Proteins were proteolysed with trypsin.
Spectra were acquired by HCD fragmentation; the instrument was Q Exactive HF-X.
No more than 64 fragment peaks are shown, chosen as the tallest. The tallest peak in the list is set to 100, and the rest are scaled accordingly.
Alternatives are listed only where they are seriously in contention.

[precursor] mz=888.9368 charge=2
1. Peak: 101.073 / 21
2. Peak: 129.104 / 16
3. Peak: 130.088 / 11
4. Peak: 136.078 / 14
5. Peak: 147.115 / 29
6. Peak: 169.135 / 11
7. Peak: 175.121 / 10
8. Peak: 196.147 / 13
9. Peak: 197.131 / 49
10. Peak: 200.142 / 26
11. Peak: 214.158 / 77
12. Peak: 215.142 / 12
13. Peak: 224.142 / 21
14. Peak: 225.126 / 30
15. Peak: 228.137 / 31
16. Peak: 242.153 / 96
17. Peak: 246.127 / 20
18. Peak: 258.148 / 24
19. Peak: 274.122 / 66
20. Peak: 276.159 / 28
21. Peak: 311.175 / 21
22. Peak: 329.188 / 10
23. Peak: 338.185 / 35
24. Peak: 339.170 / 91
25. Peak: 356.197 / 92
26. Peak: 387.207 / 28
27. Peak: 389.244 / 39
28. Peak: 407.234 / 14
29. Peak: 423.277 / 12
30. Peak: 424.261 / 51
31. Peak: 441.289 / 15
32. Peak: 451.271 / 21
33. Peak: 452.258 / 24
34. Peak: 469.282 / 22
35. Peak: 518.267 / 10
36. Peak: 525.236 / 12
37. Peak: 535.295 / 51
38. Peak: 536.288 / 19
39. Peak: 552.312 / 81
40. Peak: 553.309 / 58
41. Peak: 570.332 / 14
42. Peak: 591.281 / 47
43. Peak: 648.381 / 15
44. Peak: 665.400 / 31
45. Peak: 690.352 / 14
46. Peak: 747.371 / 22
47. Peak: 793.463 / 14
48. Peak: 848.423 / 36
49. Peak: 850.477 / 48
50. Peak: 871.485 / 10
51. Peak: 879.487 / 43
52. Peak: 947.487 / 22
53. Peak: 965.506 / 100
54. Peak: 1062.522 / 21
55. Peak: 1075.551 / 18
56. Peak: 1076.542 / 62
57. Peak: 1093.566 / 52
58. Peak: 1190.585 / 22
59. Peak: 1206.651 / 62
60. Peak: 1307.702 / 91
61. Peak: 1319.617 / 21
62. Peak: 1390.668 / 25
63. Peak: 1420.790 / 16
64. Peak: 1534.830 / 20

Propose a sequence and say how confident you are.
SWLAEQDVTGVGPMMR
Confidence: very strong
Runners-up: none found

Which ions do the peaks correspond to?
| m/z | ion |
|---|---|
| 101.073 | immonium Q |
| 175.121 | y1 |
| 246.127 | a2 |
| 274.122 | b2 |
| 387.207 | b3 |
| 591.281 | y5 |
| 690.352 | y6 |
| 747.371 | y7 |
| 848.423 | y8 |
| 947.487 | y9 |
| 1062.522 | y10 |
| 1190.585 | y11 |
| 1319.617 | y12 |
| 1390.668 | y13 |
Probable second peptide in the scan: QLNITLQNGQIYLEK/2 at m/z 888.00, with y1 147.115, b2 242.153, y2 276.159, b3 356.197, y3 389.244, b4 469.282, y4 552.312, b5 570.332, y7 850.477